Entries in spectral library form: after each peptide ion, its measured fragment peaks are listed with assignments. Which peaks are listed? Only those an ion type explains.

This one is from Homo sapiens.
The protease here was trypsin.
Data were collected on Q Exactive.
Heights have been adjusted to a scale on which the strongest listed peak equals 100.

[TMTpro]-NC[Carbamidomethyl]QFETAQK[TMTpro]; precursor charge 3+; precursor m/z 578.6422
<pre>
277.118(10) = internal FE
305.213(11) = tag ion
360.155(16) = internal FET-H2O
378.165(4) = internal FET
451.323(67) = y1
551.292(4) = a2
562.346(47) = y2-NH3
650.414(33) = y3
679.349(11) = a3
707.344(100) = b3
751.462(29) = y4
826.418(6) = a4
854.413(29) = b4
862.493(6) = y5-H2O
880.503(7) = y5
983.455(26) = b5
</pre>
Confidence in the match: firm, 99%

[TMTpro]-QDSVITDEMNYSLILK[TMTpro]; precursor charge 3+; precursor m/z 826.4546
<pre>
346.124(18) = internal TDE
365.145(5) = internal NYS
451.319(94) = y1
548.299(5) = b2
564.397(100) = y2
635.330(9) = b3
677.486(54) = y3
734.400(55) = b4
790.572(16) = y4
847.483(72) = b5
877.601(34) = y5
948.528(19) = b6
1063.555(36) = b7
1192.596(20) = b8
</pre>
Confidence in the match: firm, 99%

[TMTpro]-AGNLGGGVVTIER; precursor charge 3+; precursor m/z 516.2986
<pre>
305.214(8) = tag ion
376.249(7) = b1
433.271(9) = b2
547.313(100) = b3
617.359(94) = y5
660.397(20) = b4
716.424(16) = y6
830.466(74) = y8
831.459(28) = b7
887.490(59) = y9
</pre>
Confidence in the match: firm, 99%

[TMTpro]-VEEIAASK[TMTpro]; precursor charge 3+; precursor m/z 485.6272
<pre>
404.281(7) = b1
451.318(30) = y1
520.340(2) = y2-H2O
533.324(11) = b2
538.350(45) = y2
591.376(5) = y3-H2O
609.386(24) = y3
634.371(5) = a3
644.355(1) = b3-H2O
662.365(100) = b3
680.423(12) = y4
747.454(3) = a4
757.437(2) = b4-H2O
775.449(31) = b4
846.486(13) = b5
</pre>
Confidence in the match: firm, 99%

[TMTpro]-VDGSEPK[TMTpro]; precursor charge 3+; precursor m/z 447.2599
<pre>
305.213(13) = tag ion
404.282(26) = b1
451.318(83) = y1
519.308(18) = b2
548.371(100) = y2
576.328(18) = b3
645.350(36) = b4-H2O
663.361(38) = b4
764.410(15) = a5
792.402(35) = b5
</pre>
Confidence in the match: firm, 99%

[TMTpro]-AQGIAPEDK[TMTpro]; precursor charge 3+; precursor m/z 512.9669
<pre>
305.212(10) = tag ion
396.722(4) = y4++
451.319(27) = y1
504.308(10) = b2
544.303(5) = b3-NH3
561.331(100) = b3
566.346(52) = y2
646.419(16) = a4
674.415(54) = b4
695.388(44) = y3
745.451(76) = b5
792.441(57) = y4
</pre>
Confidence in the match: firm, 99%